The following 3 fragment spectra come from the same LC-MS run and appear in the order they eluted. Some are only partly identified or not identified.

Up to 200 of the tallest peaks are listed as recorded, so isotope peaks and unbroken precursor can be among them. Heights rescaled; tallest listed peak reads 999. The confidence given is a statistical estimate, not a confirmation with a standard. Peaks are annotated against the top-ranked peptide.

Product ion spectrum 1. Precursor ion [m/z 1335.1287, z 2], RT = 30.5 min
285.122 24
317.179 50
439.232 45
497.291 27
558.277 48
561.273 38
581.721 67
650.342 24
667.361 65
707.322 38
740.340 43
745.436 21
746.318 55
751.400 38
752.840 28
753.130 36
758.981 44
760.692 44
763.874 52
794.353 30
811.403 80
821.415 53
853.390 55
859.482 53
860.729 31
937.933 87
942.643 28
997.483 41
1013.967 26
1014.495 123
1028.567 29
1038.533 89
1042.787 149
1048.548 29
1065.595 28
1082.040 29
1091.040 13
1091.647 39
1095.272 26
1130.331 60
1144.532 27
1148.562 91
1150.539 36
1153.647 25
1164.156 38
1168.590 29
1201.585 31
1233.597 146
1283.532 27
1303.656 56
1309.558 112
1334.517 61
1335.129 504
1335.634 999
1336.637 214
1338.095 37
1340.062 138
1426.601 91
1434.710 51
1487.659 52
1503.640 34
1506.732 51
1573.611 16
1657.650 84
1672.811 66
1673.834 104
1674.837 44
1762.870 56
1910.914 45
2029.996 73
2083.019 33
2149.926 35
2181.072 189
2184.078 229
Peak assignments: 497.291 y5, 667.361 y7 +P[Oxidation]G, 811.403 y9 +GS, 1038.533 y12 +GAV, 1303.656 y14 +HQ, 1672.811 y19, 2181.072 y25, 1091.040 y25^2, 740.340 b8, 853.390 b9 +P[Oxidation], 1309.558 b15, 1503.640 b17 +GH, 1148.562 y13-18, 1082.040 y25-18^2, 1335.129 precursor^2, 285.122 internal P[Oxidation]GN, 1335.634 precursor^2 iso1
Match: GFP[Oxidation]GNPGPP[Oxidation]GSP[Oxidation]GAAGHQGAVGSP[Oxidation]GPAGPR (30%); else GFP[Oxidation]GNP[Oxidation]GPPGSP[Oxidation]GAAGHQGAVGSP[Oxidation]GPAGPR (5%)
The site of the modification is ambiguous.

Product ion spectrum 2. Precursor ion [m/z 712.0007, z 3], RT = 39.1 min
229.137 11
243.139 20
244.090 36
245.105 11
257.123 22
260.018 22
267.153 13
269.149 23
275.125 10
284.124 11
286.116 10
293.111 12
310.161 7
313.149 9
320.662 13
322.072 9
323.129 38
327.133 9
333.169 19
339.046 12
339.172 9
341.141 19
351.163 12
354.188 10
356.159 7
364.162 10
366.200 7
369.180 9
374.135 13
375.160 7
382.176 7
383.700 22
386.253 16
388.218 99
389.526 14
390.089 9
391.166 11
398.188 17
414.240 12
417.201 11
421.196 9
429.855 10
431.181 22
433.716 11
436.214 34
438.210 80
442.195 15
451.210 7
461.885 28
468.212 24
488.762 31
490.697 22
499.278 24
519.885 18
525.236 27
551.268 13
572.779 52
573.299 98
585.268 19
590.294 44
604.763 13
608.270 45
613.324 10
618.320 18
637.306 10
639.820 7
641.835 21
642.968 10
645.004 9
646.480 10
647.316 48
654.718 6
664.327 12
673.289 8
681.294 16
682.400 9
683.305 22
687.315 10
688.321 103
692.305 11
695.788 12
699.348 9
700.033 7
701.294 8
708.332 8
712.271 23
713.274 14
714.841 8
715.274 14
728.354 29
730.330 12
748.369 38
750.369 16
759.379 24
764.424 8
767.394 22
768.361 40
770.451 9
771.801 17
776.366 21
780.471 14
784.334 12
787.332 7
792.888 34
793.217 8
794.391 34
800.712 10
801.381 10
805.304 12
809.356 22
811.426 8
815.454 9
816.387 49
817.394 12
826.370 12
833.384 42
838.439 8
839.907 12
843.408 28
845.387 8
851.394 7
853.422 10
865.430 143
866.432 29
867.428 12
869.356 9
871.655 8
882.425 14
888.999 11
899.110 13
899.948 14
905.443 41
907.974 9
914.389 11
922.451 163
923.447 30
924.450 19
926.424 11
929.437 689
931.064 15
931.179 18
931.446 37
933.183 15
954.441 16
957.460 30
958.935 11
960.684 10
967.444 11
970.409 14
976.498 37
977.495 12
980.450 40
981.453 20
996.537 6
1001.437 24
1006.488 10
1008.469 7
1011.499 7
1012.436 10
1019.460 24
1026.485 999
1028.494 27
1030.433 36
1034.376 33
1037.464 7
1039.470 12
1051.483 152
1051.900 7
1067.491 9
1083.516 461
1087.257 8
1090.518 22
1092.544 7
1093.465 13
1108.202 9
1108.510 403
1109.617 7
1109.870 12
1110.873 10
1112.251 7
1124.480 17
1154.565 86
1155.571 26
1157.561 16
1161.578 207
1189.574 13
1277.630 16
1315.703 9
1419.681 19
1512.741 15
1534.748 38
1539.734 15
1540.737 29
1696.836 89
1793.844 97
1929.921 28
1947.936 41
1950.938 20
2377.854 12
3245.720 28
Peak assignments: 388.218 y4, 573.299 y6 +GQ, 688.321 y7 +D, 759.379 y8 +A, 816.387 y9 +G, 929.437 y10 +P[Oxidation], 1026.485 y11 +P, 1083.516 y12 +G, 1154.565 y13 +A, 1793.844 y20, 1947.936 y22 +PG, 284.124 b3 +GEP, 341.141 b4 +G, 608.270 b7 +PP[Oxidation]G, 776.366 b9 +PA, 833.384 b10 +G, 980.450 b11 +F, 1051.483 b12 +A, 1108.510 b13 +G, 1008.469 y11-18, 839.907 y19-18^2, 1929.921 y22-18, 323.129 b4-18, 687.315 b8-18, 1090.518 b13-18, 313.149 a4, 748.369 a9, 356.159 internal GQP[Oxidation]G, 817.394 y9 iso1, 981.453 b11 iso1, 1155.571 y13 iso1
Match: GEPGPP[Oxidation]GPAGFAGPP[Oxidation]GADGQP[Oxidation]GAK (65%)

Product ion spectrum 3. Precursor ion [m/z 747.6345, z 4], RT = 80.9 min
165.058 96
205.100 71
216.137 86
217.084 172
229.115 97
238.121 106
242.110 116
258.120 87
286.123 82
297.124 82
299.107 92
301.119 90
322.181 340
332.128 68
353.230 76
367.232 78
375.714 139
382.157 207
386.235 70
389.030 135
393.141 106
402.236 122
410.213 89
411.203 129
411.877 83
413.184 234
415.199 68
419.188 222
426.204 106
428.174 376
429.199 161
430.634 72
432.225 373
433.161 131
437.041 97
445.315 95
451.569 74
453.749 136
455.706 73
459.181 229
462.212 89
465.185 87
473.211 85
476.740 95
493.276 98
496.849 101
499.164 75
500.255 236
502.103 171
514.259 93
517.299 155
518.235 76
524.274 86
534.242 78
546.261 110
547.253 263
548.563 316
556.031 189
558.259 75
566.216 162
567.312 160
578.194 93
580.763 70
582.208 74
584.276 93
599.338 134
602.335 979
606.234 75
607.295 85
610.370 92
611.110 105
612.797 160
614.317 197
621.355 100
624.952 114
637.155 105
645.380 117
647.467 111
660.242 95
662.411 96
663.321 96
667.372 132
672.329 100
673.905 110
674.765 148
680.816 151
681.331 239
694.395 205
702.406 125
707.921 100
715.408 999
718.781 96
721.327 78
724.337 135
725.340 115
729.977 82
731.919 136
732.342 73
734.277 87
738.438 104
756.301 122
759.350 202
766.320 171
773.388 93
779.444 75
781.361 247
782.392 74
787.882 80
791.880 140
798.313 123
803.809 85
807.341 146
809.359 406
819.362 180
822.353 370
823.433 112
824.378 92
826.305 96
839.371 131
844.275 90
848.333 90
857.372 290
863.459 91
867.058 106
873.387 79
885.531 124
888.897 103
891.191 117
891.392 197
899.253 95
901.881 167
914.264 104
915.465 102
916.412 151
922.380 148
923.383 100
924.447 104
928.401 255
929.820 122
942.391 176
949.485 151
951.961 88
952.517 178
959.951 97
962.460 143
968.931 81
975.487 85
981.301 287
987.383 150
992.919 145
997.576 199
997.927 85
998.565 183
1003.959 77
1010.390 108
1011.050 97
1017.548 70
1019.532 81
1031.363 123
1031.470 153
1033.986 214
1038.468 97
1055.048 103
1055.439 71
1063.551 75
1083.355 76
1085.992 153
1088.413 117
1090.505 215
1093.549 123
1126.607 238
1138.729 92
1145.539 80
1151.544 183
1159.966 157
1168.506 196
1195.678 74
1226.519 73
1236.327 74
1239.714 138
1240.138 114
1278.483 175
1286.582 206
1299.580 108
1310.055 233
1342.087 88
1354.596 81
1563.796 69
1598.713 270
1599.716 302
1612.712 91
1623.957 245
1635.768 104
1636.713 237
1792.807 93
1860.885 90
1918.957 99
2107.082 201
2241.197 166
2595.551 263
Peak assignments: 432.225 y4, 602.335 y6 +GL, 715.408 y7 +L, 885.531 y9 +GI, 998.565 y10 +P[Oxidation], 1126.607 y12 +GA, 1239.714 y13 +L, 1017.548 y22^2, 242.110 b3 +GPS, 428.174 b5 +GE, 857.372 b10, 1918.957 b22, 415.199 y4-17, 952.517 y21-17^2, 839.371 b10-18
Match: GPSGEP[Oxidation]GTTGPP[Oxidation]GTAGPQGLLGAP[Oxidation]GILGLP[Oxidation]GSR (35%)

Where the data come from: The sample under study is from Rattus norvegicus. Digestion was done with trypsin. Instrument | impact II.